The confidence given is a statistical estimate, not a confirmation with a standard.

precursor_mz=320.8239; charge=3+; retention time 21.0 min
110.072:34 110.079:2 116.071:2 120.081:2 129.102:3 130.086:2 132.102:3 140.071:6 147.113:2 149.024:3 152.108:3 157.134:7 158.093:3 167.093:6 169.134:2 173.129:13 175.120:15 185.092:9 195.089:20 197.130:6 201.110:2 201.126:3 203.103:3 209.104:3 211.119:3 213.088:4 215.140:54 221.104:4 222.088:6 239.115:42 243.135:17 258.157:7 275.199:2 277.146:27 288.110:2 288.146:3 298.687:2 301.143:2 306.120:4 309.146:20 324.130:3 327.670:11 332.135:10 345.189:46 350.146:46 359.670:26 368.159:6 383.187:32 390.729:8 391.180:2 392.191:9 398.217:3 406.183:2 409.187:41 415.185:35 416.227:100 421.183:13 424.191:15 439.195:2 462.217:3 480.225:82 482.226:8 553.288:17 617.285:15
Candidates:
1) LETHASM(+15.99)R (99%)
Formula: C38H65N13O14S; Monoisotopic mass: 959.4495 Da; Explained intensity: 77%; Bond coverage: 6 of 7; From protein: Ran-binding protein 6 (RANBP6, O60518); Organism: Homo sapiens; Observed mass: 959.450 Da; Order not shown by the fragments: S6-M7
Matched peaks: 416.227 = y4-CH4SO, 480.225 = y4, 215.140 = a2, 350.146 = ETH-H2O internal, 345.189 = y3-CH4SO, 239.115 = TH internal, 409.187 = y3, 415.185 = y7-H2O++, 110.072 = immonium H, 277.146 = y5-CH4SO++, 359.670 = y6++, 309.146 = y5++, 243.135 = b2, 553.288 = y5-CH4SO, 424.191 = y7++, 175.120 = y1, 617.285 = y5, 327.670 = y6-CH4SO++, 392.191 = y7-CH4SO++, 258.157 = y2-CH4SO, 368.159 = ETH internal, 221.104 = TH-H2O internal, 209.104 = HA internal, 211.119 = TH-CO internal, 158.093 = y1-NH3, 462.217 = y4-H2O, 439.195 = ETHA internal, 391.180 = y3-H2O

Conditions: Taxonomy: Homo sapiens. The peptides result from digestion with trypsin. The data were collected using HCD fragmentation.